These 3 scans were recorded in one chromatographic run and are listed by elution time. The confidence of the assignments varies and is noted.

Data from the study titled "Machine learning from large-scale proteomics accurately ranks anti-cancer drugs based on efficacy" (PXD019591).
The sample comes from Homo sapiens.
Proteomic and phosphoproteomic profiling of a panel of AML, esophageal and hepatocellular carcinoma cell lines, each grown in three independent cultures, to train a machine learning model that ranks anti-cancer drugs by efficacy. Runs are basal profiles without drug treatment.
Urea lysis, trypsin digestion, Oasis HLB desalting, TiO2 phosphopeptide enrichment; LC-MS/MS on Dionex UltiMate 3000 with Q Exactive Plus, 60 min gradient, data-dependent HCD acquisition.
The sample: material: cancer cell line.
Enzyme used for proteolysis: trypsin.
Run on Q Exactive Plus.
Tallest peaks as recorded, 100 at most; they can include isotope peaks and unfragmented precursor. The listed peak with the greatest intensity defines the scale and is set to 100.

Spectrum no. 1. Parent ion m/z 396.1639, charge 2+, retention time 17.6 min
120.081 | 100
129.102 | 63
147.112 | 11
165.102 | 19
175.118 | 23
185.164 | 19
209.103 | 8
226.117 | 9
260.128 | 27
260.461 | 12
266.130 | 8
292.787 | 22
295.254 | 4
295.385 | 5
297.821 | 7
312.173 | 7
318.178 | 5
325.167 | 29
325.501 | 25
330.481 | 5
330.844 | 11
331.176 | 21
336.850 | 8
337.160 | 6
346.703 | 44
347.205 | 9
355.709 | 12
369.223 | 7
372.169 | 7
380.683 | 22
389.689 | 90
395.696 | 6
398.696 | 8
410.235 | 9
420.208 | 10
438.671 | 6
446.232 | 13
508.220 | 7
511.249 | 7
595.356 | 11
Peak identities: y1 = 175.118, b3 = 226.117, y2 = 312.173
Ranking:
1. GPAS[+79.9663]SHR: 0.25
2. GPASS[+79.9663]HR: 0.05
3. something unlisted: 0.70
Too few site-determining ions to place the modification firmly.

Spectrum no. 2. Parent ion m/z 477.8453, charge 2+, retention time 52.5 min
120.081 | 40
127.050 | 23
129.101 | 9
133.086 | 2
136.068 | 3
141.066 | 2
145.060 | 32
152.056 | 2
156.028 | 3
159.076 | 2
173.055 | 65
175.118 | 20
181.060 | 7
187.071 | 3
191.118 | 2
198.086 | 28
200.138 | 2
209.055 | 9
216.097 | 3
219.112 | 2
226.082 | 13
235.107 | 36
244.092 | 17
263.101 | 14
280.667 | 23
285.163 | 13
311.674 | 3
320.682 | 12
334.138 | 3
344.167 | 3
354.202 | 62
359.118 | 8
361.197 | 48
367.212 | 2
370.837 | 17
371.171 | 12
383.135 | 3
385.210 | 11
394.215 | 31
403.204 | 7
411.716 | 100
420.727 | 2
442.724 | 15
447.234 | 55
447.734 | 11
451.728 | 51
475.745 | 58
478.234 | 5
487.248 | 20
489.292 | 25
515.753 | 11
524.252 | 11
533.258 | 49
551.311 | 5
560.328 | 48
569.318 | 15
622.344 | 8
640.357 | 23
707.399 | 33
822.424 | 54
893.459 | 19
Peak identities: none
Ranking: unidentified

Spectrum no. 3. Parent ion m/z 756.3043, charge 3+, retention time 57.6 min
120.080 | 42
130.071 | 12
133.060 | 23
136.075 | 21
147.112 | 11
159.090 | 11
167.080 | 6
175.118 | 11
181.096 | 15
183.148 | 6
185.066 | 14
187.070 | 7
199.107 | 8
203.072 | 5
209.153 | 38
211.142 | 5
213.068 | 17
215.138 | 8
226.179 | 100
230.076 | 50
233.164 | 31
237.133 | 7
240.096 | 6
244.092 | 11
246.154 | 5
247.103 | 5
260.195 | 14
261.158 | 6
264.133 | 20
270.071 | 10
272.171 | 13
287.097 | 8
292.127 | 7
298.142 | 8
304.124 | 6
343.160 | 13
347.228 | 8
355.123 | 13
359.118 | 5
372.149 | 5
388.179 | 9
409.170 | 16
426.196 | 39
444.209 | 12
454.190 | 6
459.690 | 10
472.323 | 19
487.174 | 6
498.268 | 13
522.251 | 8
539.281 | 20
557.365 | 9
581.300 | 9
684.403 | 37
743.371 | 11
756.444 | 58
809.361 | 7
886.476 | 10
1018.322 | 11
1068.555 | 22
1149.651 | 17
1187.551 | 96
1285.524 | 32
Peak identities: none
Ranking: unassigned